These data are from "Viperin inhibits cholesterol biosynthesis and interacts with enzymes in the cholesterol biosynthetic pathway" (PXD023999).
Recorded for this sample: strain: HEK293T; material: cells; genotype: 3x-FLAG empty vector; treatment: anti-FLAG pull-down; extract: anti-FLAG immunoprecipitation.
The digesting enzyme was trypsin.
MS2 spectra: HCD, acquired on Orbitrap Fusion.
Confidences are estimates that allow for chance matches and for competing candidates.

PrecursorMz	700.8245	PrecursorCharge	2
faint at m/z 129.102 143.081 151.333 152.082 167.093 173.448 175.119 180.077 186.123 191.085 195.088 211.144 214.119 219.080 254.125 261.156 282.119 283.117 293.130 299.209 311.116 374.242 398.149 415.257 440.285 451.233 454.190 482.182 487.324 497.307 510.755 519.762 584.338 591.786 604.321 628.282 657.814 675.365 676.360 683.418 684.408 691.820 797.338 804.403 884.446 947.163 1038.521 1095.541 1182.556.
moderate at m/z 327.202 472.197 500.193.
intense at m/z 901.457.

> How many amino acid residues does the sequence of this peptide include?
13 amino acid residues.

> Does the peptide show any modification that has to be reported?
No reportable modification.

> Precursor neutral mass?
1399.634 Da, i.e. (m/z − 1.00728) × 2.

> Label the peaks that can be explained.
175.119,y1 +R
604.321,y5
675.365,y6 +A
804.403,y7 +E
901.457,y8 +P
451.233,y8²⁺
1038.521,y9 +H
519.762,y9²⁺
1095.541,y10 +G
1182.556,y11 +S
591.786,y11²⁺
219.080,b2 +SM
500.193,b5 +SGH
510.755,y9-H2O²⁺
482.182,b5-H2O
191.085,a2
472.197,a5
691.820,prec-H2O²⁺
143.081,int(AA)
167.093,int(GH-CO)
195.088,int(GH)
282.119,int(SGH)

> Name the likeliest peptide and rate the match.
SMSGHPEAAQMVR
Chance of being right: 99%

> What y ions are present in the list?
y1, y5, y6, y7, y8, y9, y10 and y11.

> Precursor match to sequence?
Theoretical m/z = 700.8241, thus error = +0.6 ppm.

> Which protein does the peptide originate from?
Cytoskeleton-associated protein 5 (CKAP5, Q14008), residues 1469 to 1481.

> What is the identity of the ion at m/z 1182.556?
Ion: y11. m/z: 1182.556. Corresponds to the last 11 residues (SGHPEAAQMVR), charge 1+.